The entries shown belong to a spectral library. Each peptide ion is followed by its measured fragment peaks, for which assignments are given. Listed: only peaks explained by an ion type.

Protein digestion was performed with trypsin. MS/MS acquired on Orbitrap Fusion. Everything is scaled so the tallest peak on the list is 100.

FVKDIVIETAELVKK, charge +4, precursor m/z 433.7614
145.097 9 internal TA-CO
147.112 15 y1
173.092 10 internal TA
201.087 10 internal AE
215.139 46 internal IE-CO
219.149 22 a2
228.170 13 internal VK
243.133 37 internal IE
244.130 11 internal KD
247.144 9 b2
257.197 7 y2-H2O
275.207 28 y2
302.135 8 internal ETA
314.171 9 internal AEL
343.198 8 b6-NH3^2
344.219 11 y6^2
357.213 18 internal KDI
374.276 20 y3
385.742 8 y7-H2O^2
394.747 33 y7^2
415.217 11 internal IETA
450.263 90 y8-H2O^2
456.281 25 internal VKDI
459.268 27 y8^2
472.255 8 b4-H2O
487.360 29 y4
490.266 40 b4
506.805 14 y9-H2O^2
515.810 39 y9^2
575.355 19 a5
598.392 6 y5-H2O
603.349 100 b5
616.402 33 y5
674.422 7 a6
687.438 41 y6
702.417 59 b6
788.486 90 y7
899.518 16 y8-H2O
917.526 42 y8
Probability: 0.99

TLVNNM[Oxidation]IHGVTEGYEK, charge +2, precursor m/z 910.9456
187.144 22 a2
215.139 21 b2
258.146 7 y2-H2O
276.154 7 y2
314.209 9 b3
496.238 17 y4
542.296 7 b5
625.290 11 y5
722.345 10 y13-CH4SO^2
726.338 22 y6
754.346 18 y13^2
771.880 17 y14-CH4SO^2
795.366 7 y14-NH3^2
803.886 27 y14^2
878.950 76 precursor-CH4SO^2
879.449 100 precursor-CH4SO^2 13C
882.423 37 y8
901.937 11 precursor-H2O^2
902.432 18 precursor-NH3^2
902.935 22 precursor-NH3^2 13C
939.473 16 b8
1019.483 31 y9
1095.558 16 b10
1132.566 16 y10
Probability: 0.99

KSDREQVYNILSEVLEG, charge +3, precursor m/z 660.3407
185.165 5 internal VL-CO
187.071 75 y2-H2O
205.082 12 y2
213.159 6 internal VL
215.139 12 internal LE-CO
217.082 6 internal SE
228.134 6 internal QV
243.134 24 internal LE
278.114 8 internal YN
316.150 6 internal SEV
318.168 7 y3
341.219 5 internal NIL
391.198 6 internal QVY
429.233 5 internal LSEV
560.773 24 b9^2
608.802 6 b10-NH3^2
617.316 65 b10^2
673.856 48 b11^2
708.367 27 b12-H2O^2
717.375 20 b12^2
744.367 6 b6
772.889 47 b13-H2O^2
781.895 100 b13^2
822.425 9 b14-H2O^2
831.428 75 b14^2
843.432 14 b7
879.457 4 b15-NH3^2
879.964 5 b15-NH3^2 13C
887.971 12 b15^2
888.472 15 b15^2 13C
1006.498 7 b8
1120.541 9 b9
1233.614 10 b10
1346.675 5 y12-NH3
Probability: 0.99